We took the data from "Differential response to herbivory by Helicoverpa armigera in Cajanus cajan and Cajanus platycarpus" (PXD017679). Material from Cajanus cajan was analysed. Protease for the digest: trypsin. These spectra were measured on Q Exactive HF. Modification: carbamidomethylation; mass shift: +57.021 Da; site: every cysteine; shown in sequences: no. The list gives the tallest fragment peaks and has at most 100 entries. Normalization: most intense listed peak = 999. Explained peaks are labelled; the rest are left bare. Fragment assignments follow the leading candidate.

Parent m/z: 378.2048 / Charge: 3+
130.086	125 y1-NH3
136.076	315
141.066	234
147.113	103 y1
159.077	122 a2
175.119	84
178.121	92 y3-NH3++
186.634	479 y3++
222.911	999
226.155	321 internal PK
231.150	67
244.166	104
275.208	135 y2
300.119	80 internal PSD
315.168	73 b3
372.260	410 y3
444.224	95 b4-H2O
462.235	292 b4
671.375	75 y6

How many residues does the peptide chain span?
Length: 10 residues.

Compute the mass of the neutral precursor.
Applying (m/z − 1.00728) × 3 yields 1131.593 Da.

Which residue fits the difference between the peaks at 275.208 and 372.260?
The separation is 97.052, consistent with proline (P) at residue mass 97.053.

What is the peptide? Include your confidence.
GEKFPSDPKK (prob. 0.99)